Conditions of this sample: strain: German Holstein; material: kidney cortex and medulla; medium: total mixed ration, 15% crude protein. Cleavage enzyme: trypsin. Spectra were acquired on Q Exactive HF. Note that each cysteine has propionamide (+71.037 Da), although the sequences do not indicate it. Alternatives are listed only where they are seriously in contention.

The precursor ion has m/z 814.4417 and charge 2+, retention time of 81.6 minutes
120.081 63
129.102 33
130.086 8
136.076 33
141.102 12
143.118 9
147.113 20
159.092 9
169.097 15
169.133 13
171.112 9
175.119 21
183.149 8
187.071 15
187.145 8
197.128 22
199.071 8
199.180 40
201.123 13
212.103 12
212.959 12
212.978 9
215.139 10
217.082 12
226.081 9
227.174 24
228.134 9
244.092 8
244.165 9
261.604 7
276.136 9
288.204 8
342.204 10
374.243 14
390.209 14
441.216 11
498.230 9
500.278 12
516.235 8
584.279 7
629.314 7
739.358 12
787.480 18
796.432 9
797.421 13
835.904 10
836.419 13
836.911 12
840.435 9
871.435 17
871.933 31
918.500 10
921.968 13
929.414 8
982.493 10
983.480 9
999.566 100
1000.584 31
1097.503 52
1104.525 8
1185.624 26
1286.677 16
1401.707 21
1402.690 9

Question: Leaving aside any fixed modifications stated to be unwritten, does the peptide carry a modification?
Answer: None to report.

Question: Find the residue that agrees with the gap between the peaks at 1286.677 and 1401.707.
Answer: A gap of 115.030 fits aspartate (D), residue mass 115.027.

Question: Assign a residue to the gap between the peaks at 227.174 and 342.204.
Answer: The interval measures 115.030 and matches aspartate (D), residue mass 115.027.

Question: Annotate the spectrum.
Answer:
175.119,y1
199.180,a2
227.174,b2
288.204,y2
342.204,b3
500.278,b5
629.314,b6
787.480,y7
999.566,y9
1185.624,y11
1286.677,y12
1401.707,y13

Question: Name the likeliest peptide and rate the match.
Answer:
1. LLDTGEPDLMLAALR - secure, 99%

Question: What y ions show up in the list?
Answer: y1, y2, y7, y9, y11, y12 and y13.

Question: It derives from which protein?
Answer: Protein unc-45 homolog A (UNC45A, A0AAA9T3T4), residues 349 to 363.

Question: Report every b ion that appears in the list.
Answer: b2, b3, b5 and b6.

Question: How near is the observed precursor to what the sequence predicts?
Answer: Referenced to the computed m/z of 814.4398, the error is +2.3 ppm.